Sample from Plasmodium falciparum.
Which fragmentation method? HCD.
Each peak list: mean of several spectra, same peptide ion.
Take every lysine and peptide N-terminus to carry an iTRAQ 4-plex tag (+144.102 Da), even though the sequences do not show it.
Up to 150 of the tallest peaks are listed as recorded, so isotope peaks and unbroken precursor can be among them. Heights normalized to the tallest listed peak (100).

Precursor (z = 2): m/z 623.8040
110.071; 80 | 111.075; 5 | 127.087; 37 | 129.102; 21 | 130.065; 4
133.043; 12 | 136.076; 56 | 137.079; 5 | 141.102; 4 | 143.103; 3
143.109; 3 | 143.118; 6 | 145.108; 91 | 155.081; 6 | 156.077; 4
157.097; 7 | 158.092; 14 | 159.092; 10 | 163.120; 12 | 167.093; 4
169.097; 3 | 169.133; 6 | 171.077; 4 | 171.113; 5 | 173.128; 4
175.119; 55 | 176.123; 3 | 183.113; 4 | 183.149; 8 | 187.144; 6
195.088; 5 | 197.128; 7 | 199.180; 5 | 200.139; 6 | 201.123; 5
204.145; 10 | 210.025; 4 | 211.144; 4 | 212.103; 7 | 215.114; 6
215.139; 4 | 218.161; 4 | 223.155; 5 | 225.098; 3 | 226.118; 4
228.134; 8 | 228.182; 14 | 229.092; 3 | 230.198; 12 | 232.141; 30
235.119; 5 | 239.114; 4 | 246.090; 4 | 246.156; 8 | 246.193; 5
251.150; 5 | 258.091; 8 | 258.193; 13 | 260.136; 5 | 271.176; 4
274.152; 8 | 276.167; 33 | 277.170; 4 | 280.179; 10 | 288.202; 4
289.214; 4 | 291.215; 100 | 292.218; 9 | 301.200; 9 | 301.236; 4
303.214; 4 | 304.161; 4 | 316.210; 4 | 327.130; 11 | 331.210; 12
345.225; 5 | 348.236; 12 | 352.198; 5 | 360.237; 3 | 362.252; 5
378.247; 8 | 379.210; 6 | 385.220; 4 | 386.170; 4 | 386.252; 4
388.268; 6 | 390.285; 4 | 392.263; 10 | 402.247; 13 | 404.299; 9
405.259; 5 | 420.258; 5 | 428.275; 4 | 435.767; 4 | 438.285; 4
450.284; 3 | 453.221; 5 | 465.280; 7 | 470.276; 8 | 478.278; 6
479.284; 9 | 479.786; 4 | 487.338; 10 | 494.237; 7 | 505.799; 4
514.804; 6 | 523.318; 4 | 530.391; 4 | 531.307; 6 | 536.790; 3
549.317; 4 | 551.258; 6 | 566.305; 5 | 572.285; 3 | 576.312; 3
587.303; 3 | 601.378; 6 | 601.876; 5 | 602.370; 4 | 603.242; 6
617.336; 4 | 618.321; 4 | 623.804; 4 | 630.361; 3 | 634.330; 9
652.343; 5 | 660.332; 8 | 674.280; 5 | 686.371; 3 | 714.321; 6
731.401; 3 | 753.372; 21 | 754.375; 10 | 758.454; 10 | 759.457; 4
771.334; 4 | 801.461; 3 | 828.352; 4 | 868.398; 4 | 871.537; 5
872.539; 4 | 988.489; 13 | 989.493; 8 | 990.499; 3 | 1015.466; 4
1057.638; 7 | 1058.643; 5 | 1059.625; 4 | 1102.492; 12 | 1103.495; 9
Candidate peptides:
1. SFDGYMNIR - very strong, 99%
Modifications: only the fixed ones; Elemental formula: C52[13C]3H83N14[15N]O16S; Monoisotopic mass: 1245.5934 Da; Intensity explained: 27%; Bond coverage: 8 of 8; Residues the ladder does not order: none
Fragment matches: 136.076 is imm Y | 137.079 is imm Y iso1 | 145.108 is tag ion | 158.092 is y1-NH3 | 175.119 is y1 | 176.123 is y1 iso1 | 204.145 is a1 | 232.141 is b1 | 271.176 is y2-NH3 | 288.202 is y2 | 379.210 is b2 | 385.220 is y3-NH3 | 402.247 is y3 | 494.237 is b3 | 551.258 is b4 | 623.804 is precursor²⁺ | 714.321 is b5 | 753.372 is y6 | 754.375 is y6 iso1 | 868.398 is y7 | 1015.466 is y8